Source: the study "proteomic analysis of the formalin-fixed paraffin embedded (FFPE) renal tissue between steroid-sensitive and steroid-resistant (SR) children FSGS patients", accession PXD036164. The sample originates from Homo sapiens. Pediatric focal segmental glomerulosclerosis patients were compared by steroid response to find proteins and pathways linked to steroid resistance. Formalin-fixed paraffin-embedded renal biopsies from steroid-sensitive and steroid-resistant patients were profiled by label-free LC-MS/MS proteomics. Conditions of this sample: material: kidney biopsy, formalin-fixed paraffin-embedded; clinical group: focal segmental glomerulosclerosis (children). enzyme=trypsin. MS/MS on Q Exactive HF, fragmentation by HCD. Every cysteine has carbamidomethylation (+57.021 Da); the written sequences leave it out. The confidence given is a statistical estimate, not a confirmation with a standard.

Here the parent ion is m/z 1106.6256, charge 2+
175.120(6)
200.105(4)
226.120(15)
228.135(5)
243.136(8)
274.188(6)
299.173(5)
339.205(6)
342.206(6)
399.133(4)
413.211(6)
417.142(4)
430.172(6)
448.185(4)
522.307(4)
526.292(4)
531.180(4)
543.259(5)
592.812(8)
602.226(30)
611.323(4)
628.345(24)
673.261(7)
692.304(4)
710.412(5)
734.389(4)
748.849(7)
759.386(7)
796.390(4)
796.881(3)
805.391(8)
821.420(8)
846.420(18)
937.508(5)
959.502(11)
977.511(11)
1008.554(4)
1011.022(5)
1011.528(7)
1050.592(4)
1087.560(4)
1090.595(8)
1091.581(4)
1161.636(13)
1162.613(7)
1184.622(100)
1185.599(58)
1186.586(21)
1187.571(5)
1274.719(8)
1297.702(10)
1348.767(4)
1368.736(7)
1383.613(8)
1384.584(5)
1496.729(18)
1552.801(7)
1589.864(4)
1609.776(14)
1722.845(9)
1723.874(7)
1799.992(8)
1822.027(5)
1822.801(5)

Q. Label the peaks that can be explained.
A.
y1+ +R: 175.120
y2+ +V: 274.188
y4+ +TF: 522.307
y6+ +PD: 734.389
y7+ +S: 821.420
y8+ +K(+27.99): 977.511
y9+ +I: 1090.595
y10+ +A: 1161.636
y11+ +I: 1274.719
y14+ +SDI: 1589.864
y16+ +PI: 1799.992
b2+ +LE: 243.136
b3+ +V: 342.206
b7+: 710.412
y8-H2O+: 959.502

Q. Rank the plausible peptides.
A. LEVAPISDIIAIK(+27.99)SPDTFVR [90%]

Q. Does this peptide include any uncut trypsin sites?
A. Missed cleavages: none.